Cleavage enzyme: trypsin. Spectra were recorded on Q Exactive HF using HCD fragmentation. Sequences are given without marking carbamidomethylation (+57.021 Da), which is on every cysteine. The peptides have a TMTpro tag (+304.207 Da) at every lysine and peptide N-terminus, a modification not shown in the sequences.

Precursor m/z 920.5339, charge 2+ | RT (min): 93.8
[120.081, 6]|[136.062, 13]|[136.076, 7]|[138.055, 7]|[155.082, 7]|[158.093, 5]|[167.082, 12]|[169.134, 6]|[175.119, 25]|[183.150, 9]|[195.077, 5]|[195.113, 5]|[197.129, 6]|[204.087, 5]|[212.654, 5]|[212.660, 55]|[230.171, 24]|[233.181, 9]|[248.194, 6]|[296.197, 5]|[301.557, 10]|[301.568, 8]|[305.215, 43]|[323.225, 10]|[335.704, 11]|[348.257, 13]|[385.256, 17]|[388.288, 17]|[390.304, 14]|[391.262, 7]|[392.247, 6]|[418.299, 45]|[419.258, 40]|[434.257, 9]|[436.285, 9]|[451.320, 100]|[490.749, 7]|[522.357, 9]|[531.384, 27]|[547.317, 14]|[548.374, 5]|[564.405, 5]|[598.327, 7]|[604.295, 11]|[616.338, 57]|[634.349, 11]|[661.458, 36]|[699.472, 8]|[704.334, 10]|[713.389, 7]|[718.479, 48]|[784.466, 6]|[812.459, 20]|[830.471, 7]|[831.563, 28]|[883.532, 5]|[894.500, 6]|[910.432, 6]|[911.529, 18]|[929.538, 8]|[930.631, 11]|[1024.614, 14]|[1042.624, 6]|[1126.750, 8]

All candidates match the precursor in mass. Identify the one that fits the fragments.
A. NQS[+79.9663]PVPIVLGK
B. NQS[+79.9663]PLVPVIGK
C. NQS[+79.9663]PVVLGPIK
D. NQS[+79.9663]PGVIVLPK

Best fit: C
Count the b and y ions that match: 6 for A, 4 for B, 10 for C and 6 for D.

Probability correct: 0.99
Fragment ions: 155.082 -> internal GP; 169.134 -> internal PV-CO; 197.129 -> internal PV; 296.197 -> internal PVV; 305.215 -> whole tag; 391.262 -> a1; 419.258 -> b1; 451.320 -> y1; 547.317 -> b2; 564.405 -> y2; 616.338 -> b3-H3PO4; 661.458 -> y3; 713.389 -> b4-H3PO4; 718.479 -> y4; 812.459 -> b5-H3PO4; 831.563 -> y5; 910.432 -> b5; 911.529 -> prec-H2O 2+; 930.631 -> y6; 1024.614 -> b7-H3PO4; 1126.750 -> y8